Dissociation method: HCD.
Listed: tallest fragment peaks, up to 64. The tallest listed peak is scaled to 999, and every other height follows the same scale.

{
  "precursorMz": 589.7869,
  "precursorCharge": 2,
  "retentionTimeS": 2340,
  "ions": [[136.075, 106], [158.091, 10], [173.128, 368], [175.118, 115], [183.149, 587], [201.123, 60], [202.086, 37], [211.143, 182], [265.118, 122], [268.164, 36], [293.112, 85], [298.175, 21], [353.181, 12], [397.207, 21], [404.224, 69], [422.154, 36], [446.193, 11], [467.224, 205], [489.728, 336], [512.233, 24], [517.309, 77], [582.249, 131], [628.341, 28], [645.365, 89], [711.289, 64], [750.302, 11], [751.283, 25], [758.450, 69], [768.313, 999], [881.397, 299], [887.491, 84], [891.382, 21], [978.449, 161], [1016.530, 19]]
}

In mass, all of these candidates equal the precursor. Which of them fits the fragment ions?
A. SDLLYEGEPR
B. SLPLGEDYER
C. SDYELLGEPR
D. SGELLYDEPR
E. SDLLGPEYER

B, namely SLPLGEDYER. How many b and y ions does each candidate match? 1 for A, 10 for B, 1 for C, 1 for D and 2 for E.

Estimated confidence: near certain, 99%
Labelled peaks:
- 768.313: y6+
- 183.149: internal-LP-CO
- 173.128: a2+
- 489.728: y8++
- 881.397: y7+
- 467.224: y3+
- 211.143: internal-LP
- 978.449: y8+
- 582.249: y4+
- 265.118: internal-YE-CO
- 175.118: y1+
- 136.075: Imm-Y
- 293.112: internal-YE
- 711.289: y5+
- 201.123: b2+
- 268.164: internal-PLG
- 751.283: y6-NH3+
- 512.233: internal-PLGED
- 298.175: b3+
- 397.207: internal-PLGE
- 750.302: y6-H2O+
- 158.091: y1-NH3+